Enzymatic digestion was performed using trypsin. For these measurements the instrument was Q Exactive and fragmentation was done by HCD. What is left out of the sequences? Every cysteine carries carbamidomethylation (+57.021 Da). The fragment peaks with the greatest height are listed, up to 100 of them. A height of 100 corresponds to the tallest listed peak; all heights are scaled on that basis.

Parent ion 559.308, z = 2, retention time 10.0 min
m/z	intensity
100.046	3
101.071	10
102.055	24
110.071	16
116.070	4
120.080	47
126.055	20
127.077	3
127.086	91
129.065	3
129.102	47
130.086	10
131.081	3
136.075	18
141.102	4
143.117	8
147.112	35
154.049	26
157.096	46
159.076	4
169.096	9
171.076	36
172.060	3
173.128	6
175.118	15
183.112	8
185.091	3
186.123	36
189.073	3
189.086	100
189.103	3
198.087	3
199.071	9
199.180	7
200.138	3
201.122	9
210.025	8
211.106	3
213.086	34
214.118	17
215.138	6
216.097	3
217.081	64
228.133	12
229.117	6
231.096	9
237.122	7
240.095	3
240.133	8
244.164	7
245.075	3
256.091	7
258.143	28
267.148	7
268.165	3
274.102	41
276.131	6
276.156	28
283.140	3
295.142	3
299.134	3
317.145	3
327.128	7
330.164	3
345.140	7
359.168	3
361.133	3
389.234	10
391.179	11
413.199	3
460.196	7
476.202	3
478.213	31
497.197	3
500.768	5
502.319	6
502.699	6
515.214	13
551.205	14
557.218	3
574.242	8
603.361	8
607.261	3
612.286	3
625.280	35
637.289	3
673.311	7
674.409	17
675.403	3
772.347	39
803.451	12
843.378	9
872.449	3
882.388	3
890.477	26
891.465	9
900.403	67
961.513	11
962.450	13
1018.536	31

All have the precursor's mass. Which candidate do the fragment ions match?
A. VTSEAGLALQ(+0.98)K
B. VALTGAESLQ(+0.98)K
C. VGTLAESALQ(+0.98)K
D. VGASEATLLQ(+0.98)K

The answer is D.

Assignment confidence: very high
Fragment annotation: 147.112 is y1+, 276.156 is y2+, 389.234 is y3+, 502.319 is y4+, 603.361 is y5+, 674.409 is y6+, 803.451 is y7+, 890.477 is y8+, 961.513 is y9+, 1018.536 is y10+, 157.096 is b2+, 228.133 is b3+, 130.086 is y1-NH3+, 258.143 is y2-H2O+, 500.768 is y10-H2O++, 129.102 is a2+, 200.138 is a3+, 198.087 is int(GAS-H2O), 216.097 is int(GAS), 345.140 is int(GASE), 102.055 is immonium E